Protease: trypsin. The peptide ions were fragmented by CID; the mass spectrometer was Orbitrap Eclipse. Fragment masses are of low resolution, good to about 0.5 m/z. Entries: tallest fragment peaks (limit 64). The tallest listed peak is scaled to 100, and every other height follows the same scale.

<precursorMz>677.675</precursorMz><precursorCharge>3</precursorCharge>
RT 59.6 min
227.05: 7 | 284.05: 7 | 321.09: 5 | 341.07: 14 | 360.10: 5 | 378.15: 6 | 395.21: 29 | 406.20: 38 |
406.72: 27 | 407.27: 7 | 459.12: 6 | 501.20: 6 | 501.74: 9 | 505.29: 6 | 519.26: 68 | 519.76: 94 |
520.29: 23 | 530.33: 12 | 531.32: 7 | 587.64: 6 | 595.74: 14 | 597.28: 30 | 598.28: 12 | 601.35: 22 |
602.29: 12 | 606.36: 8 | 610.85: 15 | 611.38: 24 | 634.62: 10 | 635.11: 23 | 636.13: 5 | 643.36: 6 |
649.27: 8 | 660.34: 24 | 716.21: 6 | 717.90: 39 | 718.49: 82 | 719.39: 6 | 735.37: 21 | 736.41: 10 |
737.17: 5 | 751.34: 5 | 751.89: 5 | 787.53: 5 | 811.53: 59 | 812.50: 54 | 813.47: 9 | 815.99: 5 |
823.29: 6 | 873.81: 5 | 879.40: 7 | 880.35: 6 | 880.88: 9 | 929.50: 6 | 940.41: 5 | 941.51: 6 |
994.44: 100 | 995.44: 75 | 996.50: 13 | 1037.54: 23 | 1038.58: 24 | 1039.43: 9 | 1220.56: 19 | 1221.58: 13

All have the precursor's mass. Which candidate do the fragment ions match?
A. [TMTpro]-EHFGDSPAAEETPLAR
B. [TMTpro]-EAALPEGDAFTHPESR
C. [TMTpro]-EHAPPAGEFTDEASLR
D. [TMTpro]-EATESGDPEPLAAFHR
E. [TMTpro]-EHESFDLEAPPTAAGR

Chosen: D ([TMTpro]-EATESGDPEPLAAFHR). Totals of matched b and y ions: 2 for A, 3 for B, 1 for C, 15 for D and 1 for E.

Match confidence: 0.99
Annotated peaks:
459.12,y3
530.33,y4
601.35,y5
811.53,y7
406.72,y7++
940.41,y8
1037.54,y9
519.76,y9++
649.27,y12++
505.29,b2
606.36,b3
735.37,b4
879.40,b6
994.44,b7
1220.56,b9
610.85,b9++
751.34,b12++
736.41,b4 iso1
995.44,b7 iso1
1221.58,b9 iso1